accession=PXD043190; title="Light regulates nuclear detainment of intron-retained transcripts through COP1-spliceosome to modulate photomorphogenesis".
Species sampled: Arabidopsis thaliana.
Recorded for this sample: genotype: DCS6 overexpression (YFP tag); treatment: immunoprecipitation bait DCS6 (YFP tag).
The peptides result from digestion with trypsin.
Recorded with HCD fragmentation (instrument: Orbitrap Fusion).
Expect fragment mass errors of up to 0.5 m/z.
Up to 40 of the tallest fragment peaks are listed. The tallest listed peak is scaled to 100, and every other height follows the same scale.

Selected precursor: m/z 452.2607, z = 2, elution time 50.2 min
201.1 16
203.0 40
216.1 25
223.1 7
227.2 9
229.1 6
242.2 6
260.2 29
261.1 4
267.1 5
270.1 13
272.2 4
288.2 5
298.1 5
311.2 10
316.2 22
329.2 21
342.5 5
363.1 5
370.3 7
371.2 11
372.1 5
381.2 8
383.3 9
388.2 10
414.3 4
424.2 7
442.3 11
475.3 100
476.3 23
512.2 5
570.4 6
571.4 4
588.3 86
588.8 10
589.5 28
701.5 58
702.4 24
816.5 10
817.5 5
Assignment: SDLLSQLK
Confidence: 0.95
Elemental formula: C39H70N10O14
Calculated mass: 902.5073 Da
Bonds covered: 6 of 7
Observed mass: 902.507 Da
Specificity: one end was not made by the enzyme
Order not shown by the fragments: L7-K8
Ion assignments: b2 203.0, y2-H2O 242.2, y2 260.2, a3 288.2, b3-H2O 298.1, b3 316.2, y3-H2O 370.3, y3-NH3 371.2, y3 388.2, y4 475.3, y4 13C 476.3, y5-H2O 570.4, y5 588.3, y6 701.5, y6 13C 702.4, y7 816.5, y7 13C 817.5